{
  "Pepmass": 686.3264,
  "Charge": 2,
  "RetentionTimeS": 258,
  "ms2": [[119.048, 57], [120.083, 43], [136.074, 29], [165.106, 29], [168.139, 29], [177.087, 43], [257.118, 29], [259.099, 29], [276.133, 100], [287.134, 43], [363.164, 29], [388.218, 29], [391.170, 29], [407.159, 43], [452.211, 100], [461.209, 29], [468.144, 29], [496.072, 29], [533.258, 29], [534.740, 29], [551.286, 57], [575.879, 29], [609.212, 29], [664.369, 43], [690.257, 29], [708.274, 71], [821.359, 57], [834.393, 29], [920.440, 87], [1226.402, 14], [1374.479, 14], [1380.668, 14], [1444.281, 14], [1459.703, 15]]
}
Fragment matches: 120.083 [Imm-F]; 136.074 [Imm-Y]; 177.087 [y2]; 276.133 [internal FQ]; 287.134 [y3-H2O]; 363.164 [internal FQS]; 452.211 [y4]; 551.286 [y5]; 609.212 [b5]; 664.369 [y6]; 708.274 [b6]; 821.359 [b7]; 920.440 [b8]
Best candidate: SDYQDVIVFQSA - high, 85%
Mods: none | Monoisotopic mass: 1370.6354 Da | Matched intensity: 56% | Cleavage: one end was not made by the enzyme | Order not shown by the fragments: S1-D5, F9-Q10, S11-A12

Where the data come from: The sample was prepared from Arabidopsis thaliana. Digestion was done with trypsin. The instrument used was TripleTOF 5600.